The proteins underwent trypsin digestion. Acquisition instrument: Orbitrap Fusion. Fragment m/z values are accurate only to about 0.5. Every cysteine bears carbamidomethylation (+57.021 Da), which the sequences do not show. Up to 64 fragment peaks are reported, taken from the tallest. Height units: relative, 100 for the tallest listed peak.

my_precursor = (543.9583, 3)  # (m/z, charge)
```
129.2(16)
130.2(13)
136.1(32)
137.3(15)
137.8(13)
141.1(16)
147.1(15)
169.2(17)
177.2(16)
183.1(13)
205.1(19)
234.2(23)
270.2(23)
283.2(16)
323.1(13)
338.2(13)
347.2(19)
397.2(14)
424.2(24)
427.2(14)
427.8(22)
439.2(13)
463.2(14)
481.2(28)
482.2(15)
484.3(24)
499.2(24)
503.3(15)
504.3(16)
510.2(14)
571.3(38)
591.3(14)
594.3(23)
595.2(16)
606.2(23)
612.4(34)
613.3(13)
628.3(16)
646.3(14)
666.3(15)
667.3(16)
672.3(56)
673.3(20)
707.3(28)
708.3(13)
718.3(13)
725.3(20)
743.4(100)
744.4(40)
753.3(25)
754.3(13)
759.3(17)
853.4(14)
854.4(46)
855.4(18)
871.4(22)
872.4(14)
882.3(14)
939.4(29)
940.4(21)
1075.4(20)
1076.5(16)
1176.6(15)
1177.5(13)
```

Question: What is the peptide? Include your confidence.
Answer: IPATATGFQATSHLSK, probability 99%

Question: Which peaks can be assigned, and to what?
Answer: 743.4: y7, 672.3: y6, 854.4: y8-NH3, 744.4: y7 13C, 571.3: y5, 612.4: b7, 484.3: y4, 234.2: y2, 594.3: b7-H2O, 871.4: y8, 673.3: y6 13C, 1075.4: y10, 347.2: y3, 855.4: y8-NH3 13C, 759.3: b8, 1076.5: y10 13C, 147.1: y1, 1176.6: y11, 510.2: y9²⁺, 872.4: y8 13C, 1177.5: y11 13C, 183.1: a2, 613.3: b7 13C

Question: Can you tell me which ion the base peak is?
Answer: mz=743.4; ion=y7; description=the last 7 residues (ATSHLSK), charge 1+

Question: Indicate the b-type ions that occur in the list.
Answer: b7 and b8.

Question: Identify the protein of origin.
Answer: Transaldolase (Tery_0519, Q118V2), residues 85 to 100.

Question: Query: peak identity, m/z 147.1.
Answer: For m/z 147.1, the assignment is y1: the last residue (K), charge 1+.